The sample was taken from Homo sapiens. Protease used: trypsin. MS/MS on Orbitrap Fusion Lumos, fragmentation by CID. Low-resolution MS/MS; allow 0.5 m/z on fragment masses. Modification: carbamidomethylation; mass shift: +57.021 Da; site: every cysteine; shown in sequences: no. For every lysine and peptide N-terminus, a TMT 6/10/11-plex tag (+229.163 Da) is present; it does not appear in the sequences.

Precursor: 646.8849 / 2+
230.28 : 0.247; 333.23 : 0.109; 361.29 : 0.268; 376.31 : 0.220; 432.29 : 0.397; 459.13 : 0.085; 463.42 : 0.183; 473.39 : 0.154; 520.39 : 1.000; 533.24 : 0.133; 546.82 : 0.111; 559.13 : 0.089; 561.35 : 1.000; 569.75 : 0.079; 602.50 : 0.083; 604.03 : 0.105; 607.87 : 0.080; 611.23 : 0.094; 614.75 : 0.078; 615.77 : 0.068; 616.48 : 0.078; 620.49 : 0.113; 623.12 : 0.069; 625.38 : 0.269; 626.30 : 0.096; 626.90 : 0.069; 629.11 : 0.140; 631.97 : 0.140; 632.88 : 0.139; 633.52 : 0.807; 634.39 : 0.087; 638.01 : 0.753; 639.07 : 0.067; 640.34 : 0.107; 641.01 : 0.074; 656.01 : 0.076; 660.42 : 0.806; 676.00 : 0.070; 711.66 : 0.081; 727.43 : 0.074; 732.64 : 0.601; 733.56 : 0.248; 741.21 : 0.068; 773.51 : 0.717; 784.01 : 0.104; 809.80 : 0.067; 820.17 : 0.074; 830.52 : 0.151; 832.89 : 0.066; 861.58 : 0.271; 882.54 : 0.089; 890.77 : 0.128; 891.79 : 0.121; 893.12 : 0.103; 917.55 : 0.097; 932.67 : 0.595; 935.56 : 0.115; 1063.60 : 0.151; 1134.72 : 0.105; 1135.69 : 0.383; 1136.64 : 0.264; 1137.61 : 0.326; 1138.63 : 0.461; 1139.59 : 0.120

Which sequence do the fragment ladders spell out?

From precursor m/z 646.8849 and charge 2+, the neutral mass comes to 1291.755 Da.

y ions, from the C-terminus, starting at water plus a proton (19.018):
y1 376.31: +357.29 = K(+229.16)
y2 463.42: +87.11 = S
y3 520.39: +56.97 = G
y4 633.52: +113.13 = L/I
y5 732.64: +99.12 = V
y6 861.58: +128.94 = E
y7 932.67: +71.09 = A
Step from the final y ion to the whole peptide (MH+): 360.09 = M with the terminal +229.16

b ladder from the N-terminus, baseline proton = 1.007:
b1 361.29: +360.28 = M with the terminal +229.16
b2 432.29: +71.00 = A
b3 561.35: +129.06 = E
b4 660.42: +99.07 = V
b5 773.51: +113.09 = L/I
b6 830.52: +57.01 = G
b7 917.55: +87.03 = S
Final b -> MH+ less water: 357.20 = K(+229.16)

This spectrum was matched to MAEVIGSK, which has a computed mass of 1291.758 Da. These steps cannot tell L from I.

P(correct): 99%
Interpreted peaks: 376.31 y1; 463.42 y2; 520.39 y3; 633.52 y4; 732.64 y5; 861.58 y6; 932.67 y7; 361.29 b1; 432.29 b2; 561.35 b3; 660.42 b4; 773.51 b5; 830.52 b6; 917.55 b7; 616.48 y4-NH3; 333.23 a1; 638.01 parent-H2O++; 634.39 y4 M+1; 733.56 y5 M+1